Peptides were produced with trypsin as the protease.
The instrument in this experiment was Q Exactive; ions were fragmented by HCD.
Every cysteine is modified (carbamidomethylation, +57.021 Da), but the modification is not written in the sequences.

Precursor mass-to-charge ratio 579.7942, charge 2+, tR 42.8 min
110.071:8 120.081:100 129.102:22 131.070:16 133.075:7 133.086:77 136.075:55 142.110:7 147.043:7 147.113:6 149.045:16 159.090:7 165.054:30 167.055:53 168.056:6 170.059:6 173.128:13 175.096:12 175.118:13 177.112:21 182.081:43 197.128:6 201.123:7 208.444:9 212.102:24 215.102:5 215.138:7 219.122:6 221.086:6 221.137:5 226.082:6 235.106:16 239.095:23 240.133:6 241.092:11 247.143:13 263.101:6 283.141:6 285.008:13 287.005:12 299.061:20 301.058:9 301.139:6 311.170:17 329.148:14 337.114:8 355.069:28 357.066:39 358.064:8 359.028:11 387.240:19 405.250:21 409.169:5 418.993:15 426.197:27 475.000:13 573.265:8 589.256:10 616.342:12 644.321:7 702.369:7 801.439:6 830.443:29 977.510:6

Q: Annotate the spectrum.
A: 182.081 is y(1) +Y | 329.148 is y(2) +F | 405.250 is b(3) +KLY | 616.342 is b(5) +PN | 830.443 is b(7) +VD | 977.510 is b(8) +F | 387.240 is b(3)-H2O | 311.170 is int PNV | 426.197 is int PNVD | 573.265 is int PNVDF | 120.081 is imm. F | 136.075 is imm. Y

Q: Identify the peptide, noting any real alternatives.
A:
- KLYPNVDFY - 0.95

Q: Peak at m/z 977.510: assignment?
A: Identity of m/z 977.510: b(8) - the first 8 residues (KLYPNVDF), charge 1+.